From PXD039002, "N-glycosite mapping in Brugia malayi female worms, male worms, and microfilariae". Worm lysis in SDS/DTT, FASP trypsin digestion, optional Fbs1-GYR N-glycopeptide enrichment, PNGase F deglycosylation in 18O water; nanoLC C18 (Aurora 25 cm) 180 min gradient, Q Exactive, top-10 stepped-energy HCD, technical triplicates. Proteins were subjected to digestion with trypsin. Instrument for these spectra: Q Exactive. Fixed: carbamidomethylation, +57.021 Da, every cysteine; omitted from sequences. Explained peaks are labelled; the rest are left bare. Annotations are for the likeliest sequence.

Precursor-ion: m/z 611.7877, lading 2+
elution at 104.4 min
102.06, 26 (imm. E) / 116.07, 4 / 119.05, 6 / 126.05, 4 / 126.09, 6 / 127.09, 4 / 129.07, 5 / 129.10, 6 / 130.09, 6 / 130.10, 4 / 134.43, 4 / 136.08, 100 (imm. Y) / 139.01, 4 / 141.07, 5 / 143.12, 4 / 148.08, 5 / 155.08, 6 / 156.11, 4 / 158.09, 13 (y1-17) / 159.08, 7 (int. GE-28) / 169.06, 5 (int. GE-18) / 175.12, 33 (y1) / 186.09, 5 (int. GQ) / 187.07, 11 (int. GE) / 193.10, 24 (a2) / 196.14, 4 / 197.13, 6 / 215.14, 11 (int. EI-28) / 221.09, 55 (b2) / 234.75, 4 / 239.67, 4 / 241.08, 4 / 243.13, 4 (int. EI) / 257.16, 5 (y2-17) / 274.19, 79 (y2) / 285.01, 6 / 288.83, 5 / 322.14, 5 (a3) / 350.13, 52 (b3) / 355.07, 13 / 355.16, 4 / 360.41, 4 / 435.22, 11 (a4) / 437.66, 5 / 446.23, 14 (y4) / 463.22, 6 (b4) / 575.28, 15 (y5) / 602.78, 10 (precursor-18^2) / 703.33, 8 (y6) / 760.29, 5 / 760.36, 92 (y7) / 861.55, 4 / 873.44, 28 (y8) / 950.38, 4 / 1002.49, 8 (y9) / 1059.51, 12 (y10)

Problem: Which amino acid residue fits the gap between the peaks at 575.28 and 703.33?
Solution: For a gap of 128.05, the match is glutamine (Q), with residue mass 128.06.

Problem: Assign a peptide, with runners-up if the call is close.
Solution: YGEIGQEGDVR
Assignment confidence: 99%

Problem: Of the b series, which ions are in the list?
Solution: b2, b3 and b4.